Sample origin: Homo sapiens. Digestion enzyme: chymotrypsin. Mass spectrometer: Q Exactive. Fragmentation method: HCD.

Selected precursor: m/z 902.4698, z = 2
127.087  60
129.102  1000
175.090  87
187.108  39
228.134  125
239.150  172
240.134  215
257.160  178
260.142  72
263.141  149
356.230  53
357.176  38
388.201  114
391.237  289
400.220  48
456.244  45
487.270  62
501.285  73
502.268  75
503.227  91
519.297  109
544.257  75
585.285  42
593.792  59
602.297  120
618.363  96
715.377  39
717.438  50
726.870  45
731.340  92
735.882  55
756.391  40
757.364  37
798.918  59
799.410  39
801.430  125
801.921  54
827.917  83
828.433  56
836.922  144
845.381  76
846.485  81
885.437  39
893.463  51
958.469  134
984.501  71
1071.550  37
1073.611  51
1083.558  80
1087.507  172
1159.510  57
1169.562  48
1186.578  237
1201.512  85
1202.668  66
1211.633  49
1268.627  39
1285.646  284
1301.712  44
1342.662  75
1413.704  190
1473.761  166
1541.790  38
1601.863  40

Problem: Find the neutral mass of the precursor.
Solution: 1802.925 Da, i.e. (m/z − 1.00728) × 2.

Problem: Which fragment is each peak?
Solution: {"y2 +ML": 263.141, "y3 +K": 391.237, "y4 +Q": 519.297, "y5 +V": 618.363, "y6 +V": 717.438, "y9 +NIE": 1073.611, "y11 +VE": 1301.712, "y13 +GD": 1473.761, "y14 +K": 1601.863, "y14^2": 801.430, "b4": 388.201, "b5 +D": 503.227, "b6 +V": 602.297, "b7 +E": 731.340, "b8 +N": 845.381, "b9 +I": 958.469, "b10 +E": 1087.507, "b10^2": 544.257, "b11 +V": 1186.578, "b11^2": 593.792, "b12 +V": 1285.646, "b13 +Q": 1413.704, "b14 +K": 1541.790, "b15^2 +M": 836.922, "y4-H2O": 501.285, "y4-NH3": 502.268, "b11-NH3^2": 585.285, "b12-NH3": 1268.627, "b15-H2O^2": 827.917, "a2": 175.090, "parent-H2O^2": 893.463, "internal NI": 228.134, "internal QK": 257.160, "internal MK": 260.142, "internal VQK": 356.230, "internal ENI": 357.176, "internal KGDV": 400.220, "internal VENI": 456.244, "internal VQKM": 487.270}

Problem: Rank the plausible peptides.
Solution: AMKGDVENIEVVQKML
Assignment confidence: 99%

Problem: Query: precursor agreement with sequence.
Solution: The error is -1.1 ppm, given a calculated m/z of 902.4708.

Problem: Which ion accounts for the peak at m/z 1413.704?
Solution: m/z 1413.704 is due to b13, that is, the first 13 residues (AMKGDVENIEVVQ), charge 1+.